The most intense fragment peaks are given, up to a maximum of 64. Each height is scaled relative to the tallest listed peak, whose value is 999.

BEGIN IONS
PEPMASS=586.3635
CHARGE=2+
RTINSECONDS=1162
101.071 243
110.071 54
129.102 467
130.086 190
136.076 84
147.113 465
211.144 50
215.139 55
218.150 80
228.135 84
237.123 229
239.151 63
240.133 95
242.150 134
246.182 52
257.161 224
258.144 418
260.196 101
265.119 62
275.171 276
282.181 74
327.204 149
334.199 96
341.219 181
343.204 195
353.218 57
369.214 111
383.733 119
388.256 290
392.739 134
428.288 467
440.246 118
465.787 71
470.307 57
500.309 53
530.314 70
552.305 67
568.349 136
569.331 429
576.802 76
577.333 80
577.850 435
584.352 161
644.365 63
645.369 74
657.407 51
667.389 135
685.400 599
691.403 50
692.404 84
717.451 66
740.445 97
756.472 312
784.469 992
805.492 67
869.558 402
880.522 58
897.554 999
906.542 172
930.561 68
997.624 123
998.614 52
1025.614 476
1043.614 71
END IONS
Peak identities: 147.113 (y1), 275.171 (y2), 388.256 (y3), 470.307 (b4), 584.352 (b5), 685.400 (b6), 343.204 (b6++), 784.469 (b7), 392.739 (b7++), 897.554 (b8), 1025.614 (b9), 129.102 (y1-H2O), 130.086 (y1-NH3), 257.161 (y2-H2O), 258.144 (y2-NH3), 667.389 (b6-H2O), 334.199 (b6-H2O++), 383.733 (b7-H2O++), 880.522 (b8-NH3), 657.407 (a6), 756.472 (a7), 869.558 (a8), 577.850 (p-NH3++), 215.139 (int(IT)), 242.150 (int(LQ)), 341.219 (int(VLQ)), 101.071 (imm(Q))
Candidate sequences:
* RITVNTVLQK | 99%
Calculated mass: 1170.7085 Da | Cleavages seen: 6 of 9 | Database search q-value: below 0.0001 | Protein: RNA polymerase, sigma-24 subunit, ECF subfamily (Celly_1419, F0RHY2) | Position in protein: 73-82 | Organism: Cellulophaga lytica | Measured neutral mass: 1170.712 Da | Stretches of unproven order: R1-V4

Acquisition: The study covers Cellulophaga lytica and Pseudosulfitobacter pseudonitzschiae. Sample details: material: cells from agar colonies; medium: RMAR agar (1.2% agar). The digesting enzyme was trypsin. Fragment spectra were generated by HCD and measured on Orbitrap Exploris 480.